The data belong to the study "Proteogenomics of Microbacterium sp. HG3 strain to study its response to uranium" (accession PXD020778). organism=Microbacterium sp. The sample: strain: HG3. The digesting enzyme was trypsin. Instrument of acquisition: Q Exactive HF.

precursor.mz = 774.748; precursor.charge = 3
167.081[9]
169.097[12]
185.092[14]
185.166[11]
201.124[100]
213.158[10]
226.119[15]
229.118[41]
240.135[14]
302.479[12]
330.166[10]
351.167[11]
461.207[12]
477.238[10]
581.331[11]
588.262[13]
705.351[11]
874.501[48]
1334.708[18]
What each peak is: y8+ = 874.501, y12+ = 1334.708, b2+ = 229.118, b4+ = 477.238, b6+ = 705.351, a2+ = 201.124, internal PS-H2O = 167.081, internal AP = 169.097, internal PS = 185.092, internal PAA = 240.135, internal TEV = 330.166, internal PSFE = 461.207, internal PAALEV = 581.331
Likeliest peptide: DIFTEVIVAPSFEPAALEVFK
Match probability: 0.90
Modified residues: none
Formula: C111H168N22O32
Bonds covered: 5 of 20
Protein: Bifunctional phosphoribosylaminoimidazolecarboxamide formyltransferase/IMP cyclohydrolase (purH, A0ACD4B8Z2)
Position in protein: 343-363
Observed mass: 2321.222 Da
Order not shown by the fragments: D1-I2, F3-T4, E5-V6, I7-A9, P10-E13, P14-K21